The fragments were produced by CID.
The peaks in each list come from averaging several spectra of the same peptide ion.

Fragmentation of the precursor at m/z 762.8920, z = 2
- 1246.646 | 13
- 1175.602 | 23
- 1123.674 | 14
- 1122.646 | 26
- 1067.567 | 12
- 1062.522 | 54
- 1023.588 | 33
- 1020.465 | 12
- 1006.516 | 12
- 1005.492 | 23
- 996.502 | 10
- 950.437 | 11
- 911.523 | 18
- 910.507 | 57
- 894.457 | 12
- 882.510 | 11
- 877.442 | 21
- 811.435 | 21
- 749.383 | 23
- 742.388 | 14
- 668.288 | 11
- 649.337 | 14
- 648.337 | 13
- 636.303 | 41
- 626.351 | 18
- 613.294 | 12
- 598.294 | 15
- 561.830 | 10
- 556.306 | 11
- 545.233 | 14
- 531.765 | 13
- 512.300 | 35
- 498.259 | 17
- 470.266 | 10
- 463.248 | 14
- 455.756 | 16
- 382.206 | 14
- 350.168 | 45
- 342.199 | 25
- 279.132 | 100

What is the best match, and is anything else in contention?
LIDYMLQQGIAPY (99%)

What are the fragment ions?
y(2) at 279.132, b(3) at 342.199, y(3) at 350.168, y(4) at 463.248, b(5) at 636.303, y(6) at 648.337, b(6) at 749.383, b(7) at 877.442, b(8) at 1005.492, b(9) at 1062.522, b(10) at 1175.602, b(11) at 1246.646

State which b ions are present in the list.
b3, b5, b6, b7, b8, b9, b10 and b11.

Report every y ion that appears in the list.
y2, y3, y4 and y6.

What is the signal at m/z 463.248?
The peak at m/z 463.248 is y(4): the last 4 residues (IAPY), charge 1+.